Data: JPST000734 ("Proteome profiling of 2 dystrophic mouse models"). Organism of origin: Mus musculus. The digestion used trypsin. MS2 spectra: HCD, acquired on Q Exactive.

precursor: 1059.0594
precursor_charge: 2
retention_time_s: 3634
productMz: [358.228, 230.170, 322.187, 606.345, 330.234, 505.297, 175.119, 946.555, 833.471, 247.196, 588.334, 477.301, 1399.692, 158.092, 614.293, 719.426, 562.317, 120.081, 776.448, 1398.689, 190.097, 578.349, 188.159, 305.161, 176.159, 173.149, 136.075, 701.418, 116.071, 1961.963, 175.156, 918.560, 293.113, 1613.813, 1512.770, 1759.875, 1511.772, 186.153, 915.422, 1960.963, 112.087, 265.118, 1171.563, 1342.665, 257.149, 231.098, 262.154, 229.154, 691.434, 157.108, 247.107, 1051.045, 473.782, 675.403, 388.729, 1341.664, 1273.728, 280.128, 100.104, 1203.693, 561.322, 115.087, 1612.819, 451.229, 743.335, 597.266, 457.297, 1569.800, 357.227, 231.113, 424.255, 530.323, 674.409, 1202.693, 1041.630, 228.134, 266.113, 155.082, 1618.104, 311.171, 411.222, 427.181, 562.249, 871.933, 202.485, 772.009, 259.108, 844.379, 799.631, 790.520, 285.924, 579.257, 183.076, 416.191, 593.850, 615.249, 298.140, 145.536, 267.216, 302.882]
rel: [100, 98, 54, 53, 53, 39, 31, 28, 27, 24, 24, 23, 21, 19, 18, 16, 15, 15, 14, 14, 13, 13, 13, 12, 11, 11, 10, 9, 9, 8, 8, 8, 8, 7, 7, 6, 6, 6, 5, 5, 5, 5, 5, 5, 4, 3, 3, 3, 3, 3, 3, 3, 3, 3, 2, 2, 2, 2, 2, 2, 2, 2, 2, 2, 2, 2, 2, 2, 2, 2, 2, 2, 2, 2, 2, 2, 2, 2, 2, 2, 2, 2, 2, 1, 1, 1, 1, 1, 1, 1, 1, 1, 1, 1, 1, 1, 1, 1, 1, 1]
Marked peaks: b1 at 358.228, tag ion at 230.170, y2 at 322.187, b3 at 606.345, a1 at 330.234, b2 at 505.297, y1 at 175.119, b7 at 946.555, b6 at 833.471, b3-H2O at 588.334, a2 at 477.301, y12 isotope at 1399.692, y1-NH3 at 158.092, y4 at 614.293, b4 at 719.426, imm(F) at 120.081, b5 at 776.448, y12 at 1398.689, a3 at 578.349, y2-NH3 at 305.161, imm(Y) at 136.075, b4-H2O at 701.418, a7 at 918.560, EY internal at 293.113, y13 isotope at 1512.770, y15 at 1759.875, y13 at 1511.772, y7 at 915.422, imm(R-NH3) at 112.087, EY-CO internal at 265.118, y9 at 1171.563, LE(me) internal at 257.149, TE internal at 231.098, LE(me)-CO internal at 229.154, a4 at 691.434, y1-H2O at 157.108, y11 at 1341.664, b10 at 1273.728, b9 isotope at 1203.693, y14 at 1612.819, y3 at 451.229, y5 at 743.335, y4-NH3 at 597.266, b9 at 1202.693, b8-H2O at 1041.630, IGG internal at 228.134, y15-NH3 2+ at 871.933, y6 at 844.379
Peptide call: (tmt)-QFTIGGLLE(me)ATEYEFR
Posterior probability: 90%
Elemental formula: C95[13C]4H150N21[15N]O29 | Monoisotopic mass: 2116.1044 Da | Mass error: -0.1 ppm | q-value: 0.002 | Protein match: Titin (Ttn, A2ASS6) | Residues: 32278-32293 | Organism: Mus musculus | Precursor neutral mass: 2116.104 Da | Stretches of unproven order: L8-E9